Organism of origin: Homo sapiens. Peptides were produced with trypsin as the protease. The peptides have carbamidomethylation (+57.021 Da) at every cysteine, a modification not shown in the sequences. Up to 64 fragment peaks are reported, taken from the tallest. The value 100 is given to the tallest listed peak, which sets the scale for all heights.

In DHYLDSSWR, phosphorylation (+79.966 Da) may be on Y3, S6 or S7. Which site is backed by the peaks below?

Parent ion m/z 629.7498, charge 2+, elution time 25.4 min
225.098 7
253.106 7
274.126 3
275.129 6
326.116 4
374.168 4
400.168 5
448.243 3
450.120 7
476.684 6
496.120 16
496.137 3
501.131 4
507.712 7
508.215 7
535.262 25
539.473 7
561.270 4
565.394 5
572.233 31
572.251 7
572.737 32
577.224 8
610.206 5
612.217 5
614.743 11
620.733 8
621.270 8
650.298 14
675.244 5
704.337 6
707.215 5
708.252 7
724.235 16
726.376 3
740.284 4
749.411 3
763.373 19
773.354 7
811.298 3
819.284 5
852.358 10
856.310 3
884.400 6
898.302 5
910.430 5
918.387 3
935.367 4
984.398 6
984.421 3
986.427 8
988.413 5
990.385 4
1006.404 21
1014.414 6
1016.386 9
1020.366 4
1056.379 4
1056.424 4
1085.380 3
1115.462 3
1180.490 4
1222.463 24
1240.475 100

Y3, not S6, is consistent with y4 at 535.262, b5 at 724.235 and y6 at 763.373. Compatible with y4 at 535.262, b5 at 724.235 and y6 at 763.373: Y3. Not compatible: S7. Result: site Y3, DHY(ph)LDSSWR.

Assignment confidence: 99%
Peak annotations:
535.26 → y4
650.30 → y5
763.37 → y6
1006.40 → y7
572.23 → y8++
496.12 → b3
724.24 → b5
898.30 → b7
225.10 → a2
572.74 → y8++ M+1